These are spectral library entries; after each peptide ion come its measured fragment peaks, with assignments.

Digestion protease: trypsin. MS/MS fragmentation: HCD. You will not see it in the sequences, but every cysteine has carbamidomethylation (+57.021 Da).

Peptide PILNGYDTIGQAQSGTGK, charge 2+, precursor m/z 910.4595
183.150 100 a2+
186.124 5 y2-H2O+
199.180 3
204.088 3
204.135 11 y2+
211.145 84 b2+
228.136 3 int(LN)
285.156 3 int(LNG)
305.182 6 y3+
324.229 22 b3+
336.123 3
362.204 13 y4+
403.197 3
438.274 5 b4+
439.256 13
449.237 24 y5+
451.149 3
478.266 3 b5-NH3+
496.283 2
534.188 3
559.281 3 y6-H2O+
560.269 7 y6-NH3+
564.232 4
577.293 12 y6+
629.258 3
631.358 2
646.296 3
647.274 6
648.335 23 y7+
659.354 2
665.283 4
759.368 4 y8-NH3+
760.361 4
773.385 5 b7+
774.373 5
776.389 8 y8+
797.387 4
805.893 11
815.401 4 y9-H2O+
816.394 7 y9-NH3+
833.413 64 y9+
833.616 3
857.417 4
874.427 3 b8+
875.432 3
893.420 3
901.945 6 p-NH3++
946.497 16 y10+
988.502 3
1029.544 3 y11-H2O+
1047.546 19 y11+
1144.580 3
1145.544 5 y12-NH3+
1162.569 26 y12+
1325.631 14 y13+
1365.639 4 y14-NH3+
1382.660 26 y14+
1462.696 2
1479.672 5 y15-NH3+
1496.717 12
1497.691 43
1592.758 5 y16-NH3+
1609.791 10 y16+
1610.781 23
Confidence: fairly confident

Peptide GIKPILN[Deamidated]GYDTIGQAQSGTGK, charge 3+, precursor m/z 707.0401
173.093 5 y4-NH3++
173.129 5
183.149 7 int(PI-CO)
186.088 7 int(GQ)
187.144 12 int(TI-CO)
199.072 6 int(DT-H2O)
204.135 10 y2+
210.026 5
211.145 7 int(PI)
215.139 7 int(TI)
217.083 6 int(DT)
234.145 13
247.076 5
249.160 5
261.159 5
267.117 5
300.132 6
305.183 5 y3+
324.230 5 int(PIL)
339.240 6 int(IKP)
347.231 5
359.194 12
360.155 15
362.204 11 y4+
379.694 4 y8-H2O++
447.190 5
449.237 24 y5+
452.325 6 int(IKPI)
460.315 6
473.246 4
555.267 5
559.282 4 y6-H2O+
560.276 15 y6-NH3+
577.297 12 y6+
591.271 5
622.427 7 b6+
648.333 30 y7+
669.815 5
759.368 8 y8-NH3+
774.371 9
776.392 10 y8+
794.481 6 b8+
796.363 5
815.400 5 y9-H2O+
816.387 13 y9-NH3+
833.412 100 y9+
857.415 5
875.419 6
902.459 6
906.436 5
910.454 8
946.493 13 y10+
957.542 4 b9+
985.495 4
988.469 5
1003.515 6
1009.520 6
1013.464 6
1035.481 5
1047.539 5 y11+
1072.565 10 b10+
1155.606 15 b11-H2O+
1173.621 17 b11+
1198.561 5
Confidence: fairly confident